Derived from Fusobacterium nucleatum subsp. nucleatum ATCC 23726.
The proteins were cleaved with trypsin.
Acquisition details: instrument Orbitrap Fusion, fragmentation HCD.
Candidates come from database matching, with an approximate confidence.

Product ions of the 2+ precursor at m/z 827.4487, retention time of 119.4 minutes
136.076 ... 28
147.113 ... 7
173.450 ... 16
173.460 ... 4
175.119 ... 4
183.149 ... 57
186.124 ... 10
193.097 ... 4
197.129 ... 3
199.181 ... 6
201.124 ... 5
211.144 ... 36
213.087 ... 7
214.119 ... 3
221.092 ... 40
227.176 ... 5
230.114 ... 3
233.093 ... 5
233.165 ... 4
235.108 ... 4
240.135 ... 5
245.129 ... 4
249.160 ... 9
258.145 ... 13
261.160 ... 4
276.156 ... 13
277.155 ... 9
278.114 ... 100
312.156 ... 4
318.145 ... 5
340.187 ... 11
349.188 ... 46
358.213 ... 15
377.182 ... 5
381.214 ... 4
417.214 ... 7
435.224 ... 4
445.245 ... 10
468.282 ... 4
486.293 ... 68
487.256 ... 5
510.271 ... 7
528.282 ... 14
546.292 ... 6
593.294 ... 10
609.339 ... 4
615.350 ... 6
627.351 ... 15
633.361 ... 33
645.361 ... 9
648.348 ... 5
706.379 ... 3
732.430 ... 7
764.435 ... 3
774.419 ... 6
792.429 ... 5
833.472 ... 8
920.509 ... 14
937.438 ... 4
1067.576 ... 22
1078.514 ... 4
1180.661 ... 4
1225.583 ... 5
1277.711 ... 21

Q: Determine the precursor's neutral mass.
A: 1652.883 Da, found by subtracting 1.00728 from the m/z and multiplying the difference by 2.

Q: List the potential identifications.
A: YGGVPIFSTVFPIEK, probability 0.99

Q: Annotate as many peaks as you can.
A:
136.076  Y immonium
147.113  y1
183.149  internal-PI-CO
193.097  a2
197.129  internal-VP
201.124  internal-TV
211.144  internal-PI
214.119  internal-GGV
221.092  b2
233.165  internal-IF-CO
235.108  internal-FS
245.129  internal-FP
258.145  y2-H2O
261.160  internal-IF
276.156  y2
278.114  b3
340.187  internal-PIE
349.188  a4
358.213  internal-PIF
377.182  b4
435.224  internal-FSTV
445.245  internal-PIFS
468.282  y4-H2O
486.293  y4
487.256  internal-FPIE
546.292  internal-PIFST
615.350  y5-H2O
633.361  y5
645.361  internal-PIFSTV
732.430  y6
833.472  y7
920.509  y8
1067.576  y9
1180.661  y10
1277.711  y11

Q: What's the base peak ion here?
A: The signal at m/z 278.114 is annotated b3: the first 3 residues (YGG), charge 1+.

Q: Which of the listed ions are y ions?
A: y1, y2, y4, y5, y6, y7, y8, y9, y10 and y11.

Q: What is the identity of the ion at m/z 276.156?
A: The ion y2 gives the peak at m/z 276.156; it corresponds to the last 2 residues (EK), charge 1+.

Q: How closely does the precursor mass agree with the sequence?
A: The calculated m/z equals 827.4480; accordingly, the error equals +0.9 ppm.